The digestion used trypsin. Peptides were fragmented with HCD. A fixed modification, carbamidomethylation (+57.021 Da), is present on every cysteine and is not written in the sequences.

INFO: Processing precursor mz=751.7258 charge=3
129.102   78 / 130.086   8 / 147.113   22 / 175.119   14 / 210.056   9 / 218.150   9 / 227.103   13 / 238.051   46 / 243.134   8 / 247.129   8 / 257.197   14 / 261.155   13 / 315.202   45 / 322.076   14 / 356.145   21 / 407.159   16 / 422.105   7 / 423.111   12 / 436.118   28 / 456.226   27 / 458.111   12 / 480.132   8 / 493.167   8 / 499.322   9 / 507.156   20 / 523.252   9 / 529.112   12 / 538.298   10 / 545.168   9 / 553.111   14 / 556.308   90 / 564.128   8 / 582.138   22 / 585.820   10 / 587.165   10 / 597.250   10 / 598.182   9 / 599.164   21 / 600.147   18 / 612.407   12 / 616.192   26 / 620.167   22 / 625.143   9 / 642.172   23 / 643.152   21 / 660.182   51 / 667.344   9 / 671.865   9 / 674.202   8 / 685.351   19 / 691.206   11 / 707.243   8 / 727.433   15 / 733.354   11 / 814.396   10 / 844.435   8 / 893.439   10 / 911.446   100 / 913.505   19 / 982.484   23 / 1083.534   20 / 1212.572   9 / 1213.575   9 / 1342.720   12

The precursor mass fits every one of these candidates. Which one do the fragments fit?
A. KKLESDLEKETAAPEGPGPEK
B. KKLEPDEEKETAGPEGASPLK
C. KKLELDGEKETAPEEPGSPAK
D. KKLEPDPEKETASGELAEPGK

C, namely KKLELDGEKETAPEEPGSPAK. Number of matched b and y ions: 4 for A, 4 for B, 20 for C and 4 for D.

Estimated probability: 0.99
Explained peaks: 129.10 -> b2++, 130.09 -> y1-NH3+, 147.11 -> y1+, 218.15 -> y2+, 227.10 -> internal PE, 243.13 -> internal LE, 257.20 -> b2+, 315.20 -> y3+, 356.15 -> internal PEE, 456.23 -> y9++, 499.32 -> b4+, 538.30 -> y6-H2O+, 556.31 -> y6+, 585.82 -> b10++, 597.25 -> internal PEEPGS, 612.41 -> b5+, 667.34 -> y7-H2O+, 671.87 -> b12++, 685.35 -> y7+, 727.43 -> b6+, 814.40 -> y8+, 893.44 -> y9-H2O+, 911.45 -> y9+, 913.51 -> b8+, 982.48 -> y10+, 1083.53 -> y11+, 1212.57 -> y12+, 1213.58 -> y12+ isotope, 1342.72 -> b12+